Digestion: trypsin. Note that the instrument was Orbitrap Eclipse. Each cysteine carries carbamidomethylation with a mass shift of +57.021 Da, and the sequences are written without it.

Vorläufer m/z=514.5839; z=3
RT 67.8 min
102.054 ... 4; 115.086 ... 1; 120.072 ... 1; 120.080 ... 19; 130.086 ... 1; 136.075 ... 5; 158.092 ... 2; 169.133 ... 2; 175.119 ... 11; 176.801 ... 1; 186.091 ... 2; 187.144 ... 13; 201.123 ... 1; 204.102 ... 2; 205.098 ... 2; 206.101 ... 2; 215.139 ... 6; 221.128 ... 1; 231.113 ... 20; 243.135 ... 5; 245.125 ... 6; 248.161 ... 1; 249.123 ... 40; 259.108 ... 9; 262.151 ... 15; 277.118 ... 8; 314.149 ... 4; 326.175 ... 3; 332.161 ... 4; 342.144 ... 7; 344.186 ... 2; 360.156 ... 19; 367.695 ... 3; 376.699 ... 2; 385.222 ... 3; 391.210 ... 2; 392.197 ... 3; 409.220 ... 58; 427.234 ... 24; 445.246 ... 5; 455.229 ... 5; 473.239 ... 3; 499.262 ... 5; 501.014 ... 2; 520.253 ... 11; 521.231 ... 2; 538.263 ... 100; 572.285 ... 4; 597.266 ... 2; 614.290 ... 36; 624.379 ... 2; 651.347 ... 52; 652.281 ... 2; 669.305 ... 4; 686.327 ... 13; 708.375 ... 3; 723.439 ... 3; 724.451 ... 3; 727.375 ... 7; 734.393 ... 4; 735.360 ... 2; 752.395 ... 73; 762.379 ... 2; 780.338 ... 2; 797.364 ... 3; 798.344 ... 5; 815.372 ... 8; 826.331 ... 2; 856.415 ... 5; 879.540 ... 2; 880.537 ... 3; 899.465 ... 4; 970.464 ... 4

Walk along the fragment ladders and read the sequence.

Taking the precursor at m/z 514.5839 with its charge of 3+, we get a neutral mass of 1540.730 Da.

From a start of water plus a proton (19.018), the y ions read from the C-terminal end:
y1 175.119: +156.101 = R
y2 262.151: +87.032 = S
y3 409.220: +147.069 = F
y4 572.285: +163.065 = Y
y5 686.327: +114.042 = N
y6 815.372: +129.045 = E
Intact peptide (MH+) less the final y ion: 726.37 = unidentified residues

Start at 1.007 (a proton) and follow the b series from the N-terminus:
b(n) 385.222: +384.215 = unidentified residues
b(n) 499.262: +114.040 = N
b(n) 614.290: +115.028 = D
b(n) 727.375: +113.085 = L/I
b(n) 856.415: +129.040 = E
b(n) 970.464: +114.049 = N

The steps fix [gap 384.215]NDLENYFSR, where a mass stands for residues that they leave open. Read L as L or I.

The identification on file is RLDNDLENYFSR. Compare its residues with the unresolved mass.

- RLD: calculated 384.212, observed 384.215
Calculated mass 1540.727 Da; observed 1540.730 Da.

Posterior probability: 0.99
Assigned peaks: 175.12 y1, 262.15 y2, 409.22 y3, 572.29 y4, 686.33 y5, 815.37 y6, 385.22 b3, 499.26 b4, 614.29 b5, 727.38 b6, 856.42 b7, 970.46 b8, 158.09 y1-NH3, 245.13 y2-NH3, 391.21 y3-H2O, 392.20 y3-NH3, 669.31 y5-NH3, 797.36 y6-H2O, 798.34 y6-NH3, 597.27 b5-NH3, 102.05 Imm-E, 120.08 Imm-F, 136.08 Imm-Y